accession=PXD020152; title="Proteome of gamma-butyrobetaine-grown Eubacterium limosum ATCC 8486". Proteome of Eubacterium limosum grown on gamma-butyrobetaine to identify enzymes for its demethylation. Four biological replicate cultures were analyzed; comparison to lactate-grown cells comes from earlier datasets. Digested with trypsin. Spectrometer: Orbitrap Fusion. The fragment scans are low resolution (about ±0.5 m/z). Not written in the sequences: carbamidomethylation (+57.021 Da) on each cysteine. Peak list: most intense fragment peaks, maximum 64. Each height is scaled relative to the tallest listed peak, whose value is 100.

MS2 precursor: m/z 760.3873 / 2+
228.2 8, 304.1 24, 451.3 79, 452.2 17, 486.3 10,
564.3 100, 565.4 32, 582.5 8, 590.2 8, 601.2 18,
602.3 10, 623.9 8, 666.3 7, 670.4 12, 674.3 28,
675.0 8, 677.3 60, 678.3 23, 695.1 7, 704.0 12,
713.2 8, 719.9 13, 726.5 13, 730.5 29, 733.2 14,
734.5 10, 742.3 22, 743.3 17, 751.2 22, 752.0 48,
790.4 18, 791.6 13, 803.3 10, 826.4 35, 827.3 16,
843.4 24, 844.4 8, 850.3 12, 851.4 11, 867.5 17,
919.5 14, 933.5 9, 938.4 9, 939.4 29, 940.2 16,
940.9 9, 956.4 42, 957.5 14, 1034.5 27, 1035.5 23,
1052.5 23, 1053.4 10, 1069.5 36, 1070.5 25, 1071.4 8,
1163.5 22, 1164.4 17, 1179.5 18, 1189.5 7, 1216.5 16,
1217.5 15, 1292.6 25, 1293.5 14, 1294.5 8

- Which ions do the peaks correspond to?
  304.1 [y2 +ER]; 451.3 [y3 +F]; 564.3 [y4 +L]; 677.3 [y5 +I]; 790.4 [y6 +I]; 919.5 [y7 +E]; 1034.5 [y8 +D]; 1163.5 [y9 +E]; 582.5 [y9²⁺]; 1292.6 [y10 +E]; 704.0 [y11²⁺ +N]; 228.2 [b2 +LN]; 486.3 [b4 +EE]; 601.2 [b5 +D]; 843.4 [b7 +EI]; 956.4 [b8 +I]; 1069.5 [b9 +L]; 1216.5 [b10 +F]; 713.2 [b6-NH3]; 826.4 [b7-NH3]; 938.4 [b8-H2O]; 939.4 [b8-NH3]; 1052.5 [b9-NH3]; 452.2 [y3 iso1]; 565.4 [y4 iso1]; 678.3 [y5 iso1]; 827.3 [b7-NH3 iso1]; 844.4 [b7 iso1]; 940.2 [b8-NH3 iso1]; 957.5 [b8 iso1]; 1035.5 [y8 iso1]; 1053.4 [b9-NH3 iso1]; 1070.5 [b9 iso1]; 1164.4 [y9 iso1]; 1217.5 [b10 iso1]; 1293.5 [y10 iso1]

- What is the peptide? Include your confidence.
  LNEEDEIILFER
Est. probability: 99%

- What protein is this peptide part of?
  FAD-dependent oxidoreductase (PTZ04_04865, A0ABT5UM93), residues 23 to 34; it is shared, with other genes numbering 2.

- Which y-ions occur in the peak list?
  y2, y3, y4, y5, y6, y7, y8, y9, y10 and y11.

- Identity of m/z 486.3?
  The ion observed at m/z 486.3 is b4. It represents the first 4 residues (LNEE), charge 1+.

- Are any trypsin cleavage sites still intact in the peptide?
  Zero missed sites.